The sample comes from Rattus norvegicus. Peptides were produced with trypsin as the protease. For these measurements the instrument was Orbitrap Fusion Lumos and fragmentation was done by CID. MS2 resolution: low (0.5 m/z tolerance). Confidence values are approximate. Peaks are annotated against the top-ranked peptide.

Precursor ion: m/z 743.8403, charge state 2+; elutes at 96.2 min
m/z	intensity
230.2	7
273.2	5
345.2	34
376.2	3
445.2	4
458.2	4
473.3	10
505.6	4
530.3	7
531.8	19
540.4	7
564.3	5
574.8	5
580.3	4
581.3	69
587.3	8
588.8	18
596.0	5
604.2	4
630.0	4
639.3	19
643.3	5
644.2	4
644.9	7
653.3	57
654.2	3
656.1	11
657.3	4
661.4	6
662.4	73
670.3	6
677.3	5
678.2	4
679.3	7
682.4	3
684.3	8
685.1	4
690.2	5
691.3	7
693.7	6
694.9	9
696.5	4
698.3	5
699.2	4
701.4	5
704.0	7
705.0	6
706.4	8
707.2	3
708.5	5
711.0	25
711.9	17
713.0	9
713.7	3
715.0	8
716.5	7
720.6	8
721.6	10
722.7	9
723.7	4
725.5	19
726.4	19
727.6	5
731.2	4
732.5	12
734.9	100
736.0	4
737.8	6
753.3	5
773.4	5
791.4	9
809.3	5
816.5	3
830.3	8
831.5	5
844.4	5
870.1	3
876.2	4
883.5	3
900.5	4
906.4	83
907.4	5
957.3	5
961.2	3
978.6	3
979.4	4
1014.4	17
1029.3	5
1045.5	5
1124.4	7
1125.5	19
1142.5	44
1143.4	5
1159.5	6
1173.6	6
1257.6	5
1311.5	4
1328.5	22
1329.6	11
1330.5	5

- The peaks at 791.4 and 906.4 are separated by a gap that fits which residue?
  It works out to 115.0, which fits aspartate (D) (residue mass 115.0).

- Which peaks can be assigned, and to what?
  * 581.3 = y4
* 753.3 = y6 +GD
* 957.3 = y8 +GF
* 1014.4 = y9 +G
* 1142.5 = y10 +Q
* 345.2 = b1 +[+229.1629]-D
* 473.3 = b2 +Q
* 530.3 = b3 +G
* 587.3 = b4 +G
* 791.4 = b6 +FG
* 906.4 = b7 +D
* 531.8 = b8^2 +R
* 588.8 = b9^2 +N
* 653.3 = b10^2 +E
* 564.3 = y4-17
* 679.3 = y5-17
* 1124.4 = y10-18
* 1125.5 = y10-17
* 773.4 = b6-18
* 1045.5 = b8-17
* 1159.5 = b9-17
* 445.2 = a2
* 706.4 = a5
* 734.9 = precursor-18^2
* 907.4 = b7 isotope
* 1143.4 = y10 isotope

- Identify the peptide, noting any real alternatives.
  [+229.1629]-DQGGFGDRNEY - 0.99

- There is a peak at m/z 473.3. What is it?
  The annotation at m/z 473.3 is b2, which stands for the first 2 residues (DQ), charge 1+.

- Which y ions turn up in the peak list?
  y4, y6, y8, y9 and y10.

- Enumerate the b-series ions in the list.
  b1, b2, b3, b4, b6, b7, b8, b9 and b10.